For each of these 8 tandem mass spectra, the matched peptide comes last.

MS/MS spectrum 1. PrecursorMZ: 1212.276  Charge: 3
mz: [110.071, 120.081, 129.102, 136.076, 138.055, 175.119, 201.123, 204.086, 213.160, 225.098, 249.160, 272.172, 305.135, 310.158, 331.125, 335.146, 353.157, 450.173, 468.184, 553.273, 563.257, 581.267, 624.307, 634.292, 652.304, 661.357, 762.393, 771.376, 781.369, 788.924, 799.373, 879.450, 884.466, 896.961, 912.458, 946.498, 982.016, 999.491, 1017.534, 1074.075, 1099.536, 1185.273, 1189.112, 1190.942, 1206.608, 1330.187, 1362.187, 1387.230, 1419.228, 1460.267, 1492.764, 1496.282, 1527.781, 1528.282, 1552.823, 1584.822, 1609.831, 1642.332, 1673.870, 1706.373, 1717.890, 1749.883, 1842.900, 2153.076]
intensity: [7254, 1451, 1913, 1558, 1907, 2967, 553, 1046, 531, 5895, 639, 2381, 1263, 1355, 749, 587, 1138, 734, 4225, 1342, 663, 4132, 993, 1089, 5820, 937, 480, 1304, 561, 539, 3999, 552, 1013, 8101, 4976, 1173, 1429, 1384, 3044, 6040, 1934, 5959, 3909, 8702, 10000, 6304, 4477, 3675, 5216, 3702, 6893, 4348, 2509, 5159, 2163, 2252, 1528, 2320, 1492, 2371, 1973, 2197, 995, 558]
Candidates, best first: {"HSQDLAFLSM(ox)LNDIAAVPATAMPFRGYAVLGGER": "90%"}
Modifications: oxidation on M10
Elemental formula: C161H252N44O48S2
Calculated monoisotopic mass: 3633.8072 Da
Matched intensity: 64%
Observed mass: 3633.806 Da
Order not fixed by the main ion series: H1-S2, M10-D13, P18-T20, A21-M22, P23-E33
Annotation: {"imm H": 110.071, "imm F": 120.081, "imm Y": 136.076, "y1": 175.119, "int LS": 201.123, "int VL": 213.160, "b2": 225.098, "int SQD": 331.125, "b3-H2O": 335.146, "b3": 353.157, "b4-H2O": 450.173, "b4": 468.184, "a5": 553.273, "b5-H2O": 563.257, "b5": 581.267, "a6": 624.307, "b6-H2O": 634.292, "b6": 652.304, "y12++": 661.357, "y14++": 762.393, "a7": 771.376, "b7-H2O": 781.369, "b7": 799.373, "a8": 884.466, "y17++": 896.961, "b8": 912.458, "y18++": 946.498, "y19++": 982.016, "b9": 999.491, "y20++": 1017.534, "y21++": 1074.075, "p-CH4SO+++": 1190.942, "p-NH3+++": 1206.608, "y26-CH4SO++": 1330.187, "y26++": 1362.187, "y29++": 1527.781, "y29++ iso1": 1528.282, "b17": 1842.900}

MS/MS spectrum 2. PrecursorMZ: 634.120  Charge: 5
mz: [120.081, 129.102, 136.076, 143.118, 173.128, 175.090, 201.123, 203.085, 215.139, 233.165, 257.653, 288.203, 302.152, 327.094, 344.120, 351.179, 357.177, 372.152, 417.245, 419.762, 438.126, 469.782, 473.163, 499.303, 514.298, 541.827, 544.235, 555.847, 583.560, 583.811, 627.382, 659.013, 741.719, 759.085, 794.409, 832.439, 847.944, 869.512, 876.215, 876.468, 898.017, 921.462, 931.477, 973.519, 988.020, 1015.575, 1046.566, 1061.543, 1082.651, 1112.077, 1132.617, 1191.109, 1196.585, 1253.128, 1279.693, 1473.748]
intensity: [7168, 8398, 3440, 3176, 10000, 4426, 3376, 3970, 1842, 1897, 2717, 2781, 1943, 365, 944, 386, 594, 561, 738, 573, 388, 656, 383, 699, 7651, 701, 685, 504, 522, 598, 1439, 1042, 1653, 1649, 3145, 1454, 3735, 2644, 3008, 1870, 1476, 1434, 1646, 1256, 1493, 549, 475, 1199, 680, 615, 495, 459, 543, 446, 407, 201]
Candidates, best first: {"SLGGNDELSATFLEMKGHFYMHAGSLLLK": "90%"}
Modifications: none
Elemental formula: C142H220N36O42S2
Calculated monoisotopic mass: 3165.5627 Da
Matched intensity: 44%
Observed mass: 3165.564 Da
Order not fixed by the main ion series: S1-L2, G3-D6, E7-L8, S9-A10, E14-H18, Y20-M21, H22-K29
Annotation: {"imm F": 120.081, "y1-H2O": 129.102, "imm Y": 136.076, "a2": 173.128, "b2": 201.123, "int GGND": 344.120, "y8++": 419.762, "b6": 544.235, "y17+++": 659.013, "y19+++": 741.719, "y21+++": 794.409, "y16++": 931.477, "y17++": 988.020, "y18++": 1061.543, "y19++": 1112.077, "y10": 1132.617, "y21++": 1191.109, "y11": 1279.693}

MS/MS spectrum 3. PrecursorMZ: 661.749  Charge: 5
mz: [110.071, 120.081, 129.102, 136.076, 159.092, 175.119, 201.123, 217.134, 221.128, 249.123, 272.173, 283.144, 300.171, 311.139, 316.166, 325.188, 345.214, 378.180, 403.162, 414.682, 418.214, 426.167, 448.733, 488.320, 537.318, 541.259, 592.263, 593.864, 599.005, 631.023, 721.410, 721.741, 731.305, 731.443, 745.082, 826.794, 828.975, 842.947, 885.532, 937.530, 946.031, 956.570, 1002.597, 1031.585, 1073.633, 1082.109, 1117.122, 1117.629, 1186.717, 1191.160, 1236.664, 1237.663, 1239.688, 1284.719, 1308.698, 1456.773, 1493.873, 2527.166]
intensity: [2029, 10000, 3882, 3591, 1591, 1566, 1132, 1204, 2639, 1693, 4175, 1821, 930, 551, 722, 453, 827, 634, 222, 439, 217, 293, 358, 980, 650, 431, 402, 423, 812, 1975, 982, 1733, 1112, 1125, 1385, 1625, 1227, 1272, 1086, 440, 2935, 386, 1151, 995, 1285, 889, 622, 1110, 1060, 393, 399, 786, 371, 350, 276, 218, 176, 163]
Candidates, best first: {"FTFYDGPPFATGLPHYGHILAGTIKDIVTR": "90%"}
Modifications: none
Elemental formula: C157H230N38O41
Calculated monoisotopic mass: 3303.7081 Da
Matched intensity: 66%
Observed mass: 3303.709 Da
Order not fixed by the main ion series: F1-T2, F3-G6, P7-F9, T11-L13, P14-H15, G17-I19, G22-I24, K25-D26, I27-T29
Annotation: {"imm H": 110.071, "imm F": 120.081, "imm Y": 136.076, "y1": 175.119, "int VT": 201.123, "a2": 221.128, "b2": 249.123, "int FY-CO": 283.144, "int FY": 311.139, "int PFA": 316.166, "b3-H2O": 378.180, "int FYD": 426.167, "y4": 488.320, "y10++": 537.318, "int PHYGH": 592.263, "y11++": 593.864, "y17+++": 631.023, "y20+++": 721.410, "y20+++ iso1": 721.741, "b6": 731.305, "y6": 731.443, "y21+++": 745.082, "y15++": 828.975, "y17-NH3++": 937.530, "y17++": 946.031, "y9": 1002.597, "y10": 1073.633, "y21++": 1117.122, "y21++ iso1": 1117.629, "y11": 1186.717, "y14": 1493.873}

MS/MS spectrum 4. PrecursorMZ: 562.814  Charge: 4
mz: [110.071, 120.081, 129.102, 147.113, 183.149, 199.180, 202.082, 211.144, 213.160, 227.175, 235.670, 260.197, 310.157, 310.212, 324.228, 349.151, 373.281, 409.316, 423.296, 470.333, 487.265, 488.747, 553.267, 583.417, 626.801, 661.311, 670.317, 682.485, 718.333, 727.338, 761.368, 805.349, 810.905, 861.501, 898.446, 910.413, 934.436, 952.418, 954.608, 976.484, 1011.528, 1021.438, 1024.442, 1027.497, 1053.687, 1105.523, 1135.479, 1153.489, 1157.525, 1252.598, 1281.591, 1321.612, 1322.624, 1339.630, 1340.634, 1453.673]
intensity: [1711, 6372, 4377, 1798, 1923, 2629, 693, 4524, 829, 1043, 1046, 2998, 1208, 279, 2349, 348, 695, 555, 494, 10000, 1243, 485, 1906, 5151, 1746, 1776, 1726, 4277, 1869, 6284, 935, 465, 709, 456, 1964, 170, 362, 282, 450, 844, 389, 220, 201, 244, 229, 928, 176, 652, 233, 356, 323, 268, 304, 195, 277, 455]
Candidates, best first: {"ATKEDRFQEFSNIVIPLIK": "99%"}
Modifications: none
Elemental formula: C103H166N26O30
Calculated monoisotopic mass: 2247.2263 Da
Matched intensity: 84%
Observed mass: 2247.227 Da
Order not fixed by the main ion series: A1-Q8
Annotation: {"imm F": 120.081, "y1-H2O": 129.102, "y1": 147.113, "int IP-CO": 183.149, "int LI-CO": 199.180, "int SN": 202.082, "int IP": 211.144, "int IV": 213.160, "int LI": 227.175, "y4++": 235.670, "y2": 260.197, "int VIP": 310.212, "int IPL": 324.228, "int FSN": 349.151, "y3": 373.281, "int IVIP": 423.296, "y4": 470.333, "b8++": 488.747, "b9++": 553.267, "y5": 583.417, "b10++": 626.801, "b11-H2O++": 661.311, "b11++": 670.317, "y6": 682.485, "b12-H2O++": 718.333, "b12++": 727.338, "b8": 976.484, "b9": 1105.523, "b10": 1252.598, "b11-H2O": 1321.612, "b11-H2O iso1": 1322.624, "b11": 1339.630, "b11 iso1": 1340.634, "b12": 1453.673}

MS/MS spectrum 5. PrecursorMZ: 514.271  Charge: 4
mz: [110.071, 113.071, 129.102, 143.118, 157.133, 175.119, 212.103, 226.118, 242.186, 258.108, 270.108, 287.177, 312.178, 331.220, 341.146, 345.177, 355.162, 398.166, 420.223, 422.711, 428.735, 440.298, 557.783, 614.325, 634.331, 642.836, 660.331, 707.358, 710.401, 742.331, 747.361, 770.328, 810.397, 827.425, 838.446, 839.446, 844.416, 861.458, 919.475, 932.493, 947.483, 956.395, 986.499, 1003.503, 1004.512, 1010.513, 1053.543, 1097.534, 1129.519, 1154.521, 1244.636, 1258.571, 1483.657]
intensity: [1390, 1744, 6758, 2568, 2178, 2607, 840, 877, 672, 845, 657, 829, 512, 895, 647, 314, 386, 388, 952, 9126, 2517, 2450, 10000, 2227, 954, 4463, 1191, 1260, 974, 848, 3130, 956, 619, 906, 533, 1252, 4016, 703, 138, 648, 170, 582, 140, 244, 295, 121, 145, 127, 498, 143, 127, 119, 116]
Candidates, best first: {"LKTSPNEGLSGNPADLERR": "98%"}
Modifications: none
Elemental formula: C85H144N28O31
Calculated monoisotopic mass: 2053.0552 Da
Matched intensity: 40%
Observed mass: 2053.055 Da
Order not fixed by the main ion series: L1-K2, T3-N6, S10-N12, P13-D15, L16-E17
Annotation: {"y1": 175.119, "int PN": 212.103, "b2": 242.186, "y4++": 287.177, "b6-H2O++": 312.178, "y2": 331.220, "int PNE": 341.146, "int PNEG": 398.166, "y7-NH3++": 420.223, "y7++": 428.735, "y10++": 557.783, "y11++": 614.325, "y12++": 642.836, "y13++": 707.358, "b8-NH3": 810.397, "b8": 827.425, "y7-H2O": 838.446, "b10-NH3": 1010.513, "y10-NH3": 1097.534}

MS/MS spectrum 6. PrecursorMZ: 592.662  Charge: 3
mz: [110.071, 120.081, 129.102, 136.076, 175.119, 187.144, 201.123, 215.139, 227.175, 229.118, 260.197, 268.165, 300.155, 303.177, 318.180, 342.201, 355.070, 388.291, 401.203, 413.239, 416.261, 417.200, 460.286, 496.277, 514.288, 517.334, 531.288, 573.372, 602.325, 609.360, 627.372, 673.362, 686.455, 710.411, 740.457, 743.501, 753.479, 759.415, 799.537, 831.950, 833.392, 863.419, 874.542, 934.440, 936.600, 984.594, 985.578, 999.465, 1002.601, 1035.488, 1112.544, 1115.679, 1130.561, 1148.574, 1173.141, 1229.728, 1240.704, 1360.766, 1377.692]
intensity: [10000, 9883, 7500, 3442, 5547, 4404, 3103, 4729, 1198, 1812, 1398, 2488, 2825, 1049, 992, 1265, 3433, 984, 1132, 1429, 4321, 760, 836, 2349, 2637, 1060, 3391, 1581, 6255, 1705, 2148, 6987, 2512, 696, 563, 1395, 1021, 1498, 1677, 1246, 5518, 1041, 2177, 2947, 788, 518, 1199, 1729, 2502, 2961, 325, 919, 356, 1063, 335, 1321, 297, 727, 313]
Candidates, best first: {"LGSSAMNIQMLLEKLK": "90%"}
Modifications: none
Elemental formula: C77H138N20O23S2
Calculated monoisotopic mass: 1774.9685 Da
Matched intensity: 16%
Observed mass: 1774.964 Da
Order not fixed by the main ion series: G2-A5, L15-K16
Annotation: {"y1-H2O": 129.102, "y2": 260.197, "y3": 388.291, "y4": 517.334, "y6": 743.501, "y15++": 831.950, "y7": 874.542, "y8-H2O": 984.594, "y8-NH3": 985.578, "y8": 1002.601, "y9": 1115.679, "y10": 1229.728, "y11": 1360.766}

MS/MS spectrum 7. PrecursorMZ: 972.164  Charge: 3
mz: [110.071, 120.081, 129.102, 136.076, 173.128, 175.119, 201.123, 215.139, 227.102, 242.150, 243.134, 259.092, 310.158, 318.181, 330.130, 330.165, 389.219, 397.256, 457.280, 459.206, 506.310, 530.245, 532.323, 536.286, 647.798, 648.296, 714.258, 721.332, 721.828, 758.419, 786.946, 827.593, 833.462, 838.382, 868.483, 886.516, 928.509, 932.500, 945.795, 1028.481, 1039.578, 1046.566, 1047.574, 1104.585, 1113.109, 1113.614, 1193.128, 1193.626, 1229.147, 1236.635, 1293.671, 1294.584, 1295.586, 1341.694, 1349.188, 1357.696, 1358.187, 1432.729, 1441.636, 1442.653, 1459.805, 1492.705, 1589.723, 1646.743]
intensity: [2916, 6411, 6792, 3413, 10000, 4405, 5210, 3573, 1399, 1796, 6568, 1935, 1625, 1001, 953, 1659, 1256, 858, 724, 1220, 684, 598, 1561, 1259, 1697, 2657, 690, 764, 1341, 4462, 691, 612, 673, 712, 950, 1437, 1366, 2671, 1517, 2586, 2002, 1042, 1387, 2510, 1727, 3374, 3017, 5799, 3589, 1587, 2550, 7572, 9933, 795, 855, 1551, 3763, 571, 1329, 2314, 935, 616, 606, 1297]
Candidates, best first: {"SIEEAC(cam)FTLQYLNKLSMKPEPLFR": "99%"}
Modifications: carbamidomethylation on C6
Elemental formula: C132H208N32O38S2
Calculated monoisotopic mass: 2913.4769 Da
Matched intensity: 44%
Observed mass: 2913.470 Da
Order not fixed by the main ion series: S1-I2, T8-Q10, N13-L15, S16-M17, P19-E20, P21-F23
Annotation: {"imm F": 120.081, "imm Y": 136.076, "a2": 173.128, "y1": 175.119, "b2": 201.123, "int EEA": 330.130, "b3": 330.165, "b4": 459.206, "b5": 530.245, "y4": 532.323, "y6": 758.419, "y13++": 786.946, "y14++": 868.483, "y7": 886.516, "y17++": 1039.578, "y9": 1104.585, "y18++": 1113.109, "y18++ iso1": 1113.614, "y19++": 1193.128, "y19++ iso1": 1193.626, "y22++": 1357.696, "y22++ iso1": 1358.187, "y12": 1459.805}

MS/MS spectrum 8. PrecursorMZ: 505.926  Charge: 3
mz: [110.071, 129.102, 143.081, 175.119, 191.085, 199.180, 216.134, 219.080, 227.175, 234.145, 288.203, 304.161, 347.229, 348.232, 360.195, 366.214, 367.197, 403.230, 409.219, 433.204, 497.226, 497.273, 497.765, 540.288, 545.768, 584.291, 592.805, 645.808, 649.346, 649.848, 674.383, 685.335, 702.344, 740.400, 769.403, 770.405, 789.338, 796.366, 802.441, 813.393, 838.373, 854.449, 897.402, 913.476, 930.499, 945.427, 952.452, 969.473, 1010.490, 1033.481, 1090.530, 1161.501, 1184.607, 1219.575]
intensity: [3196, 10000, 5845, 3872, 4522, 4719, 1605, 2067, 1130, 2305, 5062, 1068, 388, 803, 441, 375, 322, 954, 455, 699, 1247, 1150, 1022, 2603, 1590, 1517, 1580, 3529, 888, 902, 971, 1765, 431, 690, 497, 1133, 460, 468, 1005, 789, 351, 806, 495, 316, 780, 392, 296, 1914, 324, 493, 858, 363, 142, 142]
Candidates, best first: {"SMLSKDNTVHDLR": "99%"}
Modifications: none
Elemental formula: C62H106N20O22S
Calculated monoisotopic mass: 1514.7511 Da
Matched intensity: 38%
Observed mass: 1514.756 Da
Order not fixed by the main ion series: S1-M2, S4-K5, T8-V9
Annotation: {"imm H": 110.071, "y1": 175.119, "a2": 191.085, "b2": 219.080, "y2": 288.203, "y3": 403.230, "y4": 540.288, "y10-NH3++": 584.291, "y10++": 592.805, "y11++": 649.346, "y11++ iso1": 649.848, "y6": 740.400, "y7": 854.449, "y8-NH3": 952.452, "y8": 969.473, "y10": 1184.607}

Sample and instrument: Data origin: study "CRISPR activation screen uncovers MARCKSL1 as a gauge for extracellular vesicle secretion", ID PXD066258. The sample originates from Homo sapiens. The study asks how cells balance plasma membrane budding and late endosome fusion in extracellular vesicle release, following up a CRISPRa screen that identified MARCKSL1 as a regulator of CD63 surface display. These runs are gel bands from TurboID proximity biotinylation pull-downs used to find MARCKSL1 interaction partners in human cells. Protease used: trypsin. How were the ions fragmented? By HCD.